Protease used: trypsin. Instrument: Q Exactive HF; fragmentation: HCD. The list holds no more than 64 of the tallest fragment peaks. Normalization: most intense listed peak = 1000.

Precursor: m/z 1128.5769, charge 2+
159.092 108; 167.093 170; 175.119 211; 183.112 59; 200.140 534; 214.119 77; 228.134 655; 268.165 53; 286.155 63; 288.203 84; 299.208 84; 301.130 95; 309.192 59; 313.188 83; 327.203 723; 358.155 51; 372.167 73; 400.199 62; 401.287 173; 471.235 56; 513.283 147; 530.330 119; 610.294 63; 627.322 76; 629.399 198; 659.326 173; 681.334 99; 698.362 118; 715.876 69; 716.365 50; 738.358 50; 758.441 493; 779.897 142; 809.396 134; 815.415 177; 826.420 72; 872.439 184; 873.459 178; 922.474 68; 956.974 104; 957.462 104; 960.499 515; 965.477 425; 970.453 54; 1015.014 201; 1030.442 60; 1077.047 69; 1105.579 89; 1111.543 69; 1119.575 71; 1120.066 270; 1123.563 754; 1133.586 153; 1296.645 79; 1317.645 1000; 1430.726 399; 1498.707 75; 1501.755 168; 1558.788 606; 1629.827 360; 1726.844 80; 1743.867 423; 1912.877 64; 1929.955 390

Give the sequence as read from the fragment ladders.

The precursor at m/z 1128.5769 with charge 2+ has a neutral mass of 2255.139 Da.

y series read C-terminus first; origin at water plus a proton (19.018):
y1 175.119: +156.101 = R
y2 288.203: +113.084 = L/I
y3 401.287: +113.084 = L/I
y4 530.330: +129.043 = E
y5 629.399: +99.069 = V
y6 758.441: +129.042 = E
y8 960.499: +202.058 = tentatively A + M, or D + S, order unknown
y9 1123.563: +163.064 = Y
y10 1317.645: +194.082 = H(+57.02)
y11 1430.726: +113.081 = L/I
y12 1501.755: +71.029 = A
y13 1558.788: +57.033 = G
y14 1629.827: +71.039 = A
y15 1743.867: +114.040 = N
y16 1929.955: +186.088 = W
MH+ minus the last y ion: 326.19 = residues not identified by this step

b ions, from the N-terminus, starting at a proton (1.007):
b2 228.134: +227.127 = tentatively A + R, or L/I + N, or Q + V, order unknown
b3 327.203: +99.069 = V
b4 513.283: +186.080 = W
b5 627.322: +114.039 = N
b6 698.362: +71.040 = A
b(n) 826.420: +128.058 = tentatively Q, or A + G, order unknown
b(n) 1133.586: +307.166 = residues not identified by this step
b(n) 1296.645: +163.059 = Y
b(n) 1498.707: +202.062 = tentatively A + M, or D + S, order unknown

That gives [gap 227.127]VWNAGALH(+57.02)Y[gap 202.062]EVELLR; these steps do not settle the rest. L is written for L/I.

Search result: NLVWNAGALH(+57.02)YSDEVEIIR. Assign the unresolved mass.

227.127: NL, 227.127 by calculation
202.062: SD, 202.059 by calculation
Its calculated mass is 2255.133 Da, and the precursor gives 2255.139.

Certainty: high
Ion assignments: [(175.12, "y1 +R"), (288.20, "y2 +I"), (401.29, "y3 +I"), (530.33, "y4 +E"), (629.40, "y5 +V"), (758.44, "y6 +E"), (960.50, "y8 +SD"), (1123.56, "y9 +Y"), (1317.65, "y10 +H(+57.02)"), (659.33, "y10(2+)"), (1430.73, "y11 +L"), (1501.76, "y12 +A"), (1558.79, "y13 +G"), (779.90, "y13(2+)"), (1629.83, "y14 +A"), (815.42, "y14(2+)"), (1743.87, "y15 +N"), (872.44, "y15(2+)"), (1929.96, "y16 +W"), (965.48, "y16(2+)"), (1015.01, "y17(2+) +V"), (228.13, "b2 +NL"), (327.20, "b3 +V"), (513.28, "b4 +W"), (627.32, "b5 +N"), (698.36, "b6 +A"), (826.42, "b8 +GA"), (1133.59, "b10 +LH(+57.02)"), (1296.65, "b11 +Y"), (1498.71, "b13 +SD"), (309.19, "b3-H2O"), (610.29, "b5-NH3"), (681.33, "b6-NH3"), (738.36, "b7-NH3"), (809.40, "b8-NH3"), (922.47, "b9-NH3"), (200.14, "a2"), (299.21, "a3"), (1119.58, "parent-H2O(2+)"), (1120.07, "parent-NH3(2+)"), (286.16, "internal VW"), (301.13, "internal WN"), (313.19, "internal AGAL"), (372.17, "internal WNA"), (400.20, "internal VWN"), (471.24, "internal LH(+57.02)Y"), (159.09, "imm W")]